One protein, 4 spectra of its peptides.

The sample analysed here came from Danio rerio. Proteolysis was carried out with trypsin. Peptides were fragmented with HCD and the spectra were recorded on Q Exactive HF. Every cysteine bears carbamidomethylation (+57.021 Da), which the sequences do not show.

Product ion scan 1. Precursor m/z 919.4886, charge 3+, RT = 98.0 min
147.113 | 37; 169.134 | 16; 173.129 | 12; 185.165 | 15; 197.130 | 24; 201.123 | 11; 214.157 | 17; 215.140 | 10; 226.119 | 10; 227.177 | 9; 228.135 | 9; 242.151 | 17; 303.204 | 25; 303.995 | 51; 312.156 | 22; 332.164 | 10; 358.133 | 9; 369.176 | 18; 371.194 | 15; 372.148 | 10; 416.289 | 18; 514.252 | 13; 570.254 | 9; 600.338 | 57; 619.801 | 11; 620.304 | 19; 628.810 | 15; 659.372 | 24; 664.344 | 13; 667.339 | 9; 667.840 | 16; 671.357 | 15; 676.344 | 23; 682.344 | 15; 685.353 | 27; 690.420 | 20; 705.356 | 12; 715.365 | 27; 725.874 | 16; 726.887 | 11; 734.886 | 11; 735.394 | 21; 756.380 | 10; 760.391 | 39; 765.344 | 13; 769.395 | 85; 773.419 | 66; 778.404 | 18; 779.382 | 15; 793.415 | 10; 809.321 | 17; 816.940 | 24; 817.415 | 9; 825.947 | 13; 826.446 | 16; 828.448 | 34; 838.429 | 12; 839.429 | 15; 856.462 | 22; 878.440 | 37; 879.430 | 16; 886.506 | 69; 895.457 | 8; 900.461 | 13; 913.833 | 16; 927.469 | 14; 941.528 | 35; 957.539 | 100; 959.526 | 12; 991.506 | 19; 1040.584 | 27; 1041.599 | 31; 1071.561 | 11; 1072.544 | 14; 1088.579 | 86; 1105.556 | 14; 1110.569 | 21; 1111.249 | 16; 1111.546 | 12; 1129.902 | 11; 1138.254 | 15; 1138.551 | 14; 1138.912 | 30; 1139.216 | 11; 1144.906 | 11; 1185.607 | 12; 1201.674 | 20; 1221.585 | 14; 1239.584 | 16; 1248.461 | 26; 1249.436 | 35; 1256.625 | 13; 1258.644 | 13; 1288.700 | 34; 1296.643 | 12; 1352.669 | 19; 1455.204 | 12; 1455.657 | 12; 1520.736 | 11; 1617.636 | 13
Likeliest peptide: QLEDTIRPDTSLVSIMAINNEIGVK
Certainty: firm, 99%
Ions assigned: y1+ 147.113 | int(SL-CO) 173.129 | int(TI-H2O) 197.130 | int(SL) 201.123 | a2+ 214.157 | int(TI) 215.140 | int(IN) 228.135 | b2+ 242.151 | y3+ 303.204 | int(SIM) 332.164 | b3+ 371.194 | y4+ 416.289 | int(PDTSL) 514.252 | b11-H2O++ 619.801 | b11-NH3++ 620.304 | b11++ 628.810 | y6+ 659.372 | b12-H2O++ 676.344 | b6-H2O+ 682.344 | b12++ 685.353 | b13-H2O++ 725.874 | b13++ 734.886 | b14-H2O++ 769.395 | y7+ 773.419 | b14++ 778.404 | b15-H2O++ 825.947 | b15-H2O++ 13C 826.446 | b7-NH3+ 839.429 | b7+ 856.462 | y8+ 886.506 | b16++ 900.461 | b17-NH3++ 927.469 | y9+ 957.539 | y10-NH3+ 1071.561 | y10+ 1088.579 | y11+ 1201.674 | b11-NH3+ 1239.584 | b11+ 1256.625 | y12+ 1288.700 | b12-NH3+ 1352.669

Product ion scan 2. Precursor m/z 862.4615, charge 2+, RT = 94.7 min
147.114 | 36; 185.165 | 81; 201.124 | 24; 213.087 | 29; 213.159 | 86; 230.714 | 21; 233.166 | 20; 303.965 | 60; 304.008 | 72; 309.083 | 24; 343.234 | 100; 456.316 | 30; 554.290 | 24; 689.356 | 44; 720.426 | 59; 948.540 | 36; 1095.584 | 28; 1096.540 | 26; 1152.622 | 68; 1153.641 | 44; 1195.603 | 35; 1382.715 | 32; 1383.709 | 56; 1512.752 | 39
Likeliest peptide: VLETEGFDITYLPVK
Certainty: firm, 99%
Ions assigned: y1+ 147.114 | a2+ 185.165 | b2+ 213.159 | y3+ 343.234 | y4+ 456.316 | y6+ 720.426 | y8+ 948.540 | y10+ 1152.622 | y12+ 1382.715

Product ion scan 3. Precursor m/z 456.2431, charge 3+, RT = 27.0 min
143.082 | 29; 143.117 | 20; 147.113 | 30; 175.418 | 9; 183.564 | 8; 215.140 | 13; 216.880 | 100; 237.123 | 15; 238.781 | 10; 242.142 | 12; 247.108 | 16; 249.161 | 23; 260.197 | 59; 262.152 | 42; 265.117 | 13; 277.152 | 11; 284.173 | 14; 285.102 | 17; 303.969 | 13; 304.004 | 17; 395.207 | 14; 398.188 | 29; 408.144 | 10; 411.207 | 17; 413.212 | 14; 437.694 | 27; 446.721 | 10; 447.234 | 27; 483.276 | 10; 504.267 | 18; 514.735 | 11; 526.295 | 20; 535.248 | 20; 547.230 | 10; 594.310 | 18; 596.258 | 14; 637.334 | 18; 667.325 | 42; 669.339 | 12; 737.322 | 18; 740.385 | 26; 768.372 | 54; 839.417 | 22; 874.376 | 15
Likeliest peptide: M(ox)HIITTQIEHK
Certainty: firm, 99%
Ions assigned: y1+ 147.113 | y2+ 284.173 | b2+ 285.102 | y3-H2O+ 395.207 | b3+ 398.188 | y3+ 413.212 | y4+ 526.295 | b5-H2O+ 594.310 | y5-NH3+ 637.334 | y7-NH3+ 839.417

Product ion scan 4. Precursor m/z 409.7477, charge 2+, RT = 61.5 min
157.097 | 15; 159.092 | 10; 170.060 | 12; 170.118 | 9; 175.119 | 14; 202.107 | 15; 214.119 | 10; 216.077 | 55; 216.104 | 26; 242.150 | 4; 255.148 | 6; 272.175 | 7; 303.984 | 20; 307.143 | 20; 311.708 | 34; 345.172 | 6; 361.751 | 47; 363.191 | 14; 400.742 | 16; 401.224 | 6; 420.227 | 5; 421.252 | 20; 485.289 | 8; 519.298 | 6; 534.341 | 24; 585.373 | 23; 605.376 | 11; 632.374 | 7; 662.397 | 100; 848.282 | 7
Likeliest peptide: GVGALFVR
Certainty: firm, 99%
Ions assigned: b2+ 157.097 | y1+ 175.119 | b3+ 214.119 | int(GAL) 242.150 | prec-H2O++ 400.742 | y3+ 421.252 | y4+ 534.341 | y5+ 605.376 | y6+ 662.397

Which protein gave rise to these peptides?
Cysteine desulfurase (nfs1, Q1LYQ9).

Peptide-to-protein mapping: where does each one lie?
MHIITTQIEHK (141-151), VLETEGFDITYLPVK (159-173), QLEDTIRPDTSLVSIMAINNEIGVK (182-206), GVGALFVR (258-265).

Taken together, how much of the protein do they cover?
Covered: 59 of 451 residues = 13%.